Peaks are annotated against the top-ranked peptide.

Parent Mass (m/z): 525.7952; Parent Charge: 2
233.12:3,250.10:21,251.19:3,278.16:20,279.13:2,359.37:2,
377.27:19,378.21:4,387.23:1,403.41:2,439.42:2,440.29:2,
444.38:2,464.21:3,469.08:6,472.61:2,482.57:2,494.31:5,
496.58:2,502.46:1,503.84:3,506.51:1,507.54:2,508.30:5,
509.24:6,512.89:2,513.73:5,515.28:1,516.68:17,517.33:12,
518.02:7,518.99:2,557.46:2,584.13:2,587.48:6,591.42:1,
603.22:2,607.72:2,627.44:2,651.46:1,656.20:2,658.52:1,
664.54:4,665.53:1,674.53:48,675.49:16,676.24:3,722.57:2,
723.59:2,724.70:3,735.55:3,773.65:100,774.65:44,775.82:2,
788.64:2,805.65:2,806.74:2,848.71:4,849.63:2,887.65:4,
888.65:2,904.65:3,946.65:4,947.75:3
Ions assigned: 359.37 -> y(3), 587.48 -> y(5), 674.53 -> y(6), 773.65 -> y(7), 278.16 -> b(2), 377.27 -> b(3), 464.21 -> b(4), 904.65 -> b(8), 887.65 -> b(8)-NH3, 250.10 -> a(2), 516.68 -> p-H2O++, 378.21 -> b(3) 13C, 675.49 -> y(6) 13C, 774.65 -> y(7) 13C, 888.65 -> b(8)-NH3 13C
Interpretation: NYVSDLIVK
Confidence in the match: 0.99
PTMs: none
Matched intensity: 69%
Backbone bonds with an ion: 5 of 8
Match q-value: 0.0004
Observed mass: 1049.576 Da

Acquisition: The sample derives from Selaginella moellendorffii. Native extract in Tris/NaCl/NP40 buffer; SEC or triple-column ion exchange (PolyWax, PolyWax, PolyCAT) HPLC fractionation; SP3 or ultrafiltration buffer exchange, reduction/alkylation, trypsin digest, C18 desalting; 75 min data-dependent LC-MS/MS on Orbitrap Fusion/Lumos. The sample: run type: fraction series; material: green tissue; extract: native protein extract, size exclusion chromatography; fraction: SEC fraction 05. Proteins were subjected to digestion with trypsin. Data acquired on Orbitrap Fusion Lumos. Expect fragment mass errors of up to 0.5 m/z.